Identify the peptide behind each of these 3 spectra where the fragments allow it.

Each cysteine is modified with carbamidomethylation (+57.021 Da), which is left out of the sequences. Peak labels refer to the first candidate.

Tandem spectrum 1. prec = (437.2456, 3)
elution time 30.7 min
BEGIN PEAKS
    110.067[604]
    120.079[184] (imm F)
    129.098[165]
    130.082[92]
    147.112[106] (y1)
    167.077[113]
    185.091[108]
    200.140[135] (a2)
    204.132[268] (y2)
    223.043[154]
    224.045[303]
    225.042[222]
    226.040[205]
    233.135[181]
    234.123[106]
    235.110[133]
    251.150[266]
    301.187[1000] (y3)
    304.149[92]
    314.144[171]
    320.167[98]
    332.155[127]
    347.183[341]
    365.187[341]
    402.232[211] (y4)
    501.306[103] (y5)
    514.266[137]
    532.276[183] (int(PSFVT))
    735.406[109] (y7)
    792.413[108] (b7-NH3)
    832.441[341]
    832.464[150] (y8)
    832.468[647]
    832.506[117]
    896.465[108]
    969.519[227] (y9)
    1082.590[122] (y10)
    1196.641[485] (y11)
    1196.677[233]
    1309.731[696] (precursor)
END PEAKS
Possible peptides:
1. INLHPSFVTPGK	0.99
Formula: C61H96N16O16
Calculated monoisotopic mass: 1308.7190 Da
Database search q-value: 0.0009
Protein match: Pro-epidermal growth factor (Egf, P01132)
Order not shown by the fragments: S6-F7

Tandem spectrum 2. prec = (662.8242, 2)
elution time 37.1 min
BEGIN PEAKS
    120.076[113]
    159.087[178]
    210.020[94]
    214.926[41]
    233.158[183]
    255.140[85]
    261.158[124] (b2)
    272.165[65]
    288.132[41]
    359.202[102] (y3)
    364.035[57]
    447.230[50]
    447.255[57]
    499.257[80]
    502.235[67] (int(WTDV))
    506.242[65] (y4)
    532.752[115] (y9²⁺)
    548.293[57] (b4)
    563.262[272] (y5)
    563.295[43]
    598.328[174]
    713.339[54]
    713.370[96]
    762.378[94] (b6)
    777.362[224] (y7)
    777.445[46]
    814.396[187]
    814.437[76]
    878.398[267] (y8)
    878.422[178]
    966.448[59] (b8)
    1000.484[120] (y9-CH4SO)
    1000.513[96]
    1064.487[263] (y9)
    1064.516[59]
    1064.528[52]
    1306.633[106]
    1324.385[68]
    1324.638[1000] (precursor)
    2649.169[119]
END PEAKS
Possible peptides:
1. LFWTDVGM[Oxidation]SPR	0.99
Formula: C60H89N15O17S
Calculated monoisotopic mass: 1323.6282 Da
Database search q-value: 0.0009
Protein match: Pro-epidermal growth factor (Egf, P01132)
Order not shown by the fragments: L1-F2, D5-V6, S9-R11

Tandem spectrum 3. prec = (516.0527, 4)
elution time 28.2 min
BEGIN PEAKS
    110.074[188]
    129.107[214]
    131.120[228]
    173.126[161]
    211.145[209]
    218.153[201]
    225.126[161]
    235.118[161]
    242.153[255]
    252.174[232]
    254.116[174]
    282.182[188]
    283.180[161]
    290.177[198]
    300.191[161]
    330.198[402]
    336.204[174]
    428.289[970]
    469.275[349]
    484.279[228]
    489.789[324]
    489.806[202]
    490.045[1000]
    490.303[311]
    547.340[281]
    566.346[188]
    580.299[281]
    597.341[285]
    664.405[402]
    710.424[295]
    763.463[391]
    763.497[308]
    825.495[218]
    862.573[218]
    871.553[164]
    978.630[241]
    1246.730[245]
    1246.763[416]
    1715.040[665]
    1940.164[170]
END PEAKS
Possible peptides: no reliable match

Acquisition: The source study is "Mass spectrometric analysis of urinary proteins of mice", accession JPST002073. Sample source (organism): Mus musculus. The peptides come from proteins digested with trypsin. The instrument was TripleTOF 5600.